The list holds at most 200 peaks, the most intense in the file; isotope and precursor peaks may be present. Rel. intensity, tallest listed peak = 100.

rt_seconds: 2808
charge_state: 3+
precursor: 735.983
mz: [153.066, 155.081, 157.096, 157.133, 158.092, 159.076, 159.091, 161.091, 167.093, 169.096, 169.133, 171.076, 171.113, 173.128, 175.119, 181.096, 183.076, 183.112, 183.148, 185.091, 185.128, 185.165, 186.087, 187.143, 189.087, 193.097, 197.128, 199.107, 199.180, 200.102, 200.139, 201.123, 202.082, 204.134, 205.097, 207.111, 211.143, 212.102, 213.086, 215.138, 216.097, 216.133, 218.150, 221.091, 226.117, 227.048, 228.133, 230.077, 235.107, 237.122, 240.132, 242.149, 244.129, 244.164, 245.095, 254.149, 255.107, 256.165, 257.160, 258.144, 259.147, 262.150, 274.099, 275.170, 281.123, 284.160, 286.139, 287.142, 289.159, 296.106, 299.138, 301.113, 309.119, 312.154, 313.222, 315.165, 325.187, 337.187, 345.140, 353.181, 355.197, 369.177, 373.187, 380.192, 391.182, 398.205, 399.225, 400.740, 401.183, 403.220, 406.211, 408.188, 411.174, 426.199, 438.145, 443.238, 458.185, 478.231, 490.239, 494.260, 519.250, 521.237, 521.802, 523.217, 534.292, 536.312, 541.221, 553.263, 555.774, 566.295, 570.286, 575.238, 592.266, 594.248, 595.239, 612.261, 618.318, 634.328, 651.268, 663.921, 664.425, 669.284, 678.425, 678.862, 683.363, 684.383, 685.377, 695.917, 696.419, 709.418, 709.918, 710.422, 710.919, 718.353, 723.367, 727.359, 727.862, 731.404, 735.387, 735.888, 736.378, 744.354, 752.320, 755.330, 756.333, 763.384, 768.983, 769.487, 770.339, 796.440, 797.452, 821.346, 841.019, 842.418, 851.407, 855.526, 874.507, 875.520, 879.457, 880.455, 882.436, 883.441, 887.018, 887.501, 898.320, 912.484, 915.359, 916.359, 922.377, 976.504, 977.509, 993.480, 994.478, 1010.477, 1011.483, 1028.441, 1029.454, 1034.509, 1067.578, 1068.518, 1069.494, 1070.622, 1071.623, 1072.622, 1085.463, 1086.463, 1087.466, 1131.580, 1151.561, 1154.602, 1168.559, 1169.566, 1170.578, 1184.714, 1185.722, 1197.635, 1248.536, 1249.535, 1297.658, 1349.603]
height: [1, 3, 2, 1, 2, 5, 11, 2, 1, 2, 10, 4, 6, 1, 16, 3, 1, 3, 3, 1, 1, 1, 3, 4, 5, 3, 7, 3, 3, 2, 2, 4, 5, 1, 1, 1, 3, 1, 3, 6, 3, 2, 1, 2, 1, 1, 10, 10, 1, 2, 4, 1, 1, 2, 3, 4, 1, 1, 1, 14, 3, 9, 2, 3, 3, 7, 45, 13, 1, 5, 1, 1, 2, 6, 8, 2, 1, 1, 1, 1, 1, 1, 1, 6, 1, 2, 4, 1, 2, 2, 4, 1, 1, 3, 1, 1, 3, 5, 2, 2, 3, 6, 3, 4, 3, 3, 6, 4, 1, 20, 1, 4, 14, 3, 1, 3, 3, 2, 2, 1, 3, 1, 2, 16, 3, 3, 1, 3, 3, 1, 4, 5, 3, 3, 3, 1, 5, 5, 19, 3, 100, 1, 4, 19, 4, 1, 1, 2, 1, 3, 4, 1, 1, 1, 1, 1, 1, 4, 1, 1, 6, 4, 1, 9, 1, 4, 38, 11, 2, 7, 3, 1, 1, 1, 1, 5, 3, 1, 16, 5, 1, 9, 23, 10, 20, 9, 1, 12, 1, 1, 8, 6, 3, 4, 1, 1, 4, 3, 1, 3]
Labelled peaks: int VDA (286.14), y7 (915.36), y9 (1085.46), y6 (755.33), y1 (175.12), y5 (592.27), int VDA isotope (287.14), y7 isotope (916.36), b2 (230.08), y9 isotope (1086.46), y2 (262.15), int PVD (312.15), b5 (541.22), y4 (478.23), a2 (202.08), y8 (1028.44), int GPV (254.15), y5-NH3 (575.24), y10 (1248.54), b5-H2O (523.22), y6 isotope (756.33), b8-H2O (752.32), b6-H2O (594.25), b6 (612.26), b4 (426.20), y10 isotope (1249.54), y7++ (458.19), a4 (398.21), b3-H2O (309.12), y1-NH3 (158.09), b7-H2O (651.27), int GPVD (369.18), b4-H2O (408.19), b7 (669.28), int DAGT (345.14), int C[Carbamidomethyl]YN (438.15), b8 (770.34), y9 2nd isotope (1087.47), a3 (299.14), y3-H2O (373.19)
Top hit: [Carbamidomethyl]-DGPVDAGTSTYGIC[Carbamidomethyl]YNSESR
ID confidence: 45%
Also possible: D[Carbamidomethyl]GPVDAGTSTYGIC[Carbamidomethyl]YNSESR (25%)
The fragments leave the site open.
Measured neutral mass: 2204.927 Da

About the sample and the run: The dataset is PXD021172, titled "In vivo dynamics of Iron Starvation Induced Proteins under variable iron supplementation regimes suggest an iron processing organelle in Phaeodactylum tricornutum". Species: Phaeodactylum tricornutum. The study follows the in vivo localisation of fluorescently tagged iron starvation induced proteins in the diatom Phaeodactylum tricornutum under different iron sources and iron status. A global proteomic analysis compared iron-deficient cells with iron-deficient cells exposed to the siderophore-analogue gallium-desferrichrome (Ga(III)-DFCH) to identify cellular responses to siderophores. Conditions of this sample: material: cells. The protease here was trypsin. The peptides were measured on Q Exactive Plus.